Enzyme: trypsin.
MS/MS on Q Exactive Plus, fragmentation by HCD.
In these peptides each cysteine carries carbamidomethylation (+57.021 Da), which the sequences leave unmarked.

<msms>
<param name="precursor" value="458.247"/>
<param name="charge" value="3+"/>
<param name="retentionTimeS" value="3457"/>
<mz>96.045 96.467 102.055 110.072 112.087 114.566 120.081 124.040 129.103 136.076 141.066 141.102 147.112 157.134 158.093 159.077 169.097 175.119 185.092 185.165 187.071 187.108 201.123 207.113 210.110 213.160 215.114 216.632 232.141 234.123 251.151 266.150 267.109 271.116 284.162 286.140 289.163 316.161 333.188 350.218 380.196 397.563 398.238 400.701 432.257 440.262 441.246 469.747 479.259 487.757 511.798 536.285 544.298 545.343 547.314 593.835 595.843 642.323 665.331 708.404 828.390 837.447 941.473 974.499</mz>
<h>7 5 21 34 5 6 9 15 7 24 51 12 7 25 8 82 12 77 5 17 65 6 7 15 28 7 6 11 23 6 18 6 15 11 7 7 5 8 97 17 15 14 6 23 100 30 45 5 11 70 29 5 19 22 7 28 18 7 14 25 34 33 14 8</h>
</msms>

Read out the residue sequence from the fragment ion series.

Precursor (3+) at m/z 458.247: neutral mass 1371.719 Da.

y-ion ladder, read starting at the C-terminus, from H2O plus a proton (19.018):
y1 175.119: +156.101 = R
y2 232.141: +57.022 = G
y3 333.188: +101.047 = T
y4 432.257: +99.069 = V
y5 545.343: +113.086 = L/I
y6 708.404: +163.061 = Y
y7 837.447: +129.043 = E
y8 974.499: +137.052 = H
Gap from the last y ion to MH+: 398.23 = a gap of unknown composition

b series from the N-terminal end, starting value H+ (1.007):
b ion 187.071: +186.064 = a gap that fits W, or A + D, or E + G (order open)
b ion 286.140: +99.069 = V
b ion 536.285: +250.145 = a gap that fits H + L/I (order open)
b ion 665.331: +129.046 = E
b ion 828.390: +163.059 = Y
b ion 941.473: +113.083 = L/I

The complement of y 974.499 lies 113.09 from b 286.140: L/I

Combined: [gap 186.064]VLHEYLVTGR. These steps give only the mass of each gap. Any L could be I.

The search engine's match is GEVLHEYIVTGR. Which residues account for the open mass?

GE accounts for the 186.064 gap (calc. 186.064).
Calculated mass 1371.715 Da; observed 1371.719 Da.

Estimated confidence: 0.99
Fragment assignments: 102.055 [E immonium]; 110.072 [H immonium]; 112.087 [R-NH3 immonium]; 136.076 [Y immonium]; 158.093 [y1-NH3]; 159.077 [a2]; 175.119 [y1]; 185.165 [VL-CO internal]; 187.071 [b2]; 201.123 [VT internal]; 213.160 [VL internal]; 215.114 [y2-NH3]; 216.632 [y4++]; 232.141 [y2]; 251.151 [LH internal]; 267.109 [HE internal]; 286.140 [b3]; 316.161 [y3-NH3]; 333.188 [y3]; 350.218 [VLH internal]; 380.196 [LHE internal]; 432.257 [y4]; 479.259 [EVLH internal]; 487.757 [y8++]; 536.285 [b5]; 544.298 [y9++]; 545.343 [y5]; 593.835 [y10++]; 665.331 [b6]; 708.404 [y6]; 828.390 [b7]; 837.447 [y7]; 941.473 [b8]; 974.499 [y8]